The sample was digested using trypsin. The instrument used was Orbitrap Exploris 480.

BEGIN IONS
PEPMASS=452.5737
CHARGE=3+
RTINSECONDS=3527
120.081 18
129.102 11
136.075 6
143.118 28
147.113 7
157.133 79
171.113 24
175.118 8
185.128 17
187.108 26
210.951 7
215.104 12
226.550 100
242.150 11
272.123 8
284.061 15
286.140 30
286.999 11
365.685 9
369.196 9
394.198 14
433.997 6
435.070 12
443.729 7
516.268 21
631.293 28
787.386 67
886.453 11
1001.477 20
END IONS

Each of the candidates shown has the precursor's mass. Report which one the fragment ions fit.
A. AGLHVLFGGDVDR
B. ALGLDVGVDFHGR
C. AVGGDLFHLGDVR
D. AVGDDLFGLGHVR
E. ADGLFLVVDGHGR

B, i.e. ALGLDVGVDFHGR. Count the b and y ions that match: 2 for A, 12 for B, 2 for C, 2 for D and 2 for E.

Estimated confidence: very strong
Peak labels:
- 120.081: F immonium
- 143.118: LG-28 internal
- 157.133: a2
- 171.113: LG internal
- 175.118: y1
- 185.128: b2
- 187.108: DV-28 internal
- 215.104: DV internal
- 242.150: b3
- 272.123: DVG internal
- 286.140: GLD internal
- 365.685: y6(2+)
- 369.196: y3
- 394.198: y7(2+)
- 443.729: y8(2+)
- 516.268: y4
- 631.293: y5
- 787.386: y7
- 886.453: y8
- 1001.477: y9